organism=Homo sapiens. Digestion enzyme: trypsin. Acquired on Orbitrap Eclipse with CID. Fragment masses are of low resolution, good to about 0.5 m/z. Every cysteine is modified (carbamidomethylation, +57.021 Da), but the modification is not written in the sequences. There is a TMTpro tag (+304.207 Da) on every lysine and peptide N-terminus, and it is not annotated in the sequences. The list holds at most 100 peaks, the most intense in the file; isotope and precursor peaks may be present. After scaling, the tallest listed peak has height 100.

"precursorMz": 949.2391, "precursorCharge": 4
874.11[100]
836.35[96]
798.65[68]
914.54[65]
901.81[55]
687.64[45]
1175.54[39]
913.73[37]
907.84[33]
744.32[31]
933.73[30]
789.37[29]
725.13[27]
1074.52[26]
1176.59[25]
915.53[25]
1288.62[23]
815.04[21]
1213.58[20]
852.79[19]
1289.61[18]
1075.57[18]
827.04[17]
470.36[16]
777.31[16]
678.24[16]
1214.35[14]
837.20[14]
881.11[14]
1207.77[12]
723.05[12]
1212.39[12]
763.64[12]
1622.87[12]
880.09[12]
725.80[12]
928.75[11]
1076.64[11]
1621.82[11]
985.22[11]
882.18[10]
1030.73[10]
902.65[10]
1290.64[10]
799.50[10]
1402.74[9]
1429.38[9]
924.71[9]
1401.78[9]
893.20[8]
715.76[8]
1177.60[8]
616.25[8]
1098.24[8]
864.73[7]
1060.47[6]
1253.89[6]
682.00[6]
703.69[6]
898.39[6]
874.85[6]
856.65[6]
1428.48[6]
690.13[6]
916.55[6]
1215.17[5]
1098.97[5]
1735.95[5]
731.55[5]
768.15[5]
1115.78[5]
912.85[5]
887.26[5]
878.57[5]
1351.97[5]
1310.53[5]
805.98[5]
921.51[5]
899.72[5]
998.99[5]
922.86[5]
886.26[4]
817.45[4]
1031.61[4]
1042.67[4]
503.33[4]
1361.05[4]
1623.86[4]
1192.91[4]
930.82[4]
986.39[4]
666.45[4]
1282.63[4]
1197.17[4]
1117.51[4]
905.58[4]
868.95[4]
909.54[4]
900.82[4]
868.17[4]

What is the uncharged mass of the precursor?
Multiplying (m/z − 1.00728) by 4 gives a neutral mass of 3792.927 Da.

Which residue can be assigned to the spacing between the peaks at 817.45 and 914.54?
The separation is 97.09, consistent with proline (P) at residue mass 97.05.

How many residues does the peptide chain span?
27 amino acid residues.

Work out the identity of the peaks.
503.33 y5; 817.45 y8 +SNL; 914.54 y9 +P; 1074.52 y10 +C; 1175.54 y11 +T; 1288.62 y12 +L; 1401.78 y13 +I; 1621.82 y15 +GY; 985.22 y18++ +PHL; 470.36 b3++ +SKD; 763.64 b7++; 856.65 b8++ +W; 913.73 b9++ +N; 1030.73 b11++ +PH; 1115.78 b13++ +LG; 744.32 b13+++; 1197.17 b14++ +Y; 798.65 b14+++; 1253.89 b15++ +I; 836.35 b15+++; 874.11 b16+++ +L; 907.84 b17+++ +T; 921.51 b3-H2O; 1213.58 b5-H2O; 915.53 y9 M+1; 1075.57 y10 M+1; 1176.59 y11 M+1; 1289.61 y12 M+1; 1402.74 y13 M+1; 1622.87 y15 M+1

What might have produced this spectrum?
SKDYEFM(+15.99)WNPHLGYILTCPSNLGTGLR
Confidence: near certain

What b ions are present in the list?
b3, b7, b8, b9, b11, b13, b14, b15, b16 and b17.

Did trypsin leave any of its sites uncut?
1, located after K2.

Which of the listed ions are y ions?
y5, y8, y9, y10, y11, y12, y13, y15 and y18.